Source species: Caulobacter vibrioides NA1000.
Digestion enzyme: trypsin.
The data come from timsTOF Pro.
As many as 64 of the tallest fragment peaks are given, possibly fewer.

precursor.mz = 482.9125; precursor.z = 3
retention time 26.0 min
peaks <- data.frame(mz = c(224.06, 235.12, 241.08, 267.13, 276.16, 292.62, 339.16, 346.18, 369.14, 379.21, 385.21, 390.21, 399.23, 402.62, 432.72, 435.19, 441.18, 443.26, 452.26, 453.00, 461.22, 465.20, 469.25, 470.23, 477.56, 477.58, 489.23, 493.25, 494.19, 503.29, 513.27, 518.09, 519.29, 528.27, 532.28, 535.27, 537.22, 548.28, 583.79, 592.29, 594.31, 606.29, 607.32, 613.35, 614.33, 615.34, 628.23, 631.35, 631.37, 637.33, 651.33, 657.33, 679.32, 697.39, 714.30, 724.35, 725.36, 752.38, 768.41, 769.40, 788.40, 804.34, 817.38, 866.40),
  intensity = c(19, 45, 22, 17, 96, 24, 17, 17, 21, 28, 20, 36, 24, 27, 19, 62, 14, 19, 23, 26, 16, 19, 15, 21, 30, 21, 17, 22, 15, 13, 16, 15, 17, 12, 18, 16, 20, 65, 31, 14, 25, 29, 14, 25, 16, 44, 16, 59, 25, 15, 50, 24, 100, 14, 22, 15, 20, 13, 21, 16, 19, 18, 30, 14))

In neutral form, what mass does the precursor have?
First m/z − 1.00728, then × 3: 1445.716 Da.

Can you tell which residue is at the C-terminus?
Arginine, symbol R.

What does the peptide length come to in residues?
11 residues.

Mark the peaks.
276.16 -> y2, 390.21 -> y3, 503.29 -> y4, 631.35 -> y5, 768.41 -> y6, 435.19 -> b3, 548.28 -> b4, 679.32 -> b5, 613.35 -> y5-H2O, 614.33 -> y5-NH3, 651.33 -> a5, 379.21 -> internal HQI, 493.25 -> internal HQIN

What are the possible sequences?
1. RYDLMHQINTR 99%

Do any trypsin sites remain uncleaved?
1 (after R1).

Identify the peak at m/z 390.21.
m/z 390.21 corresponds to y3, i.e. the last 3 residues (NTR), charge 1+.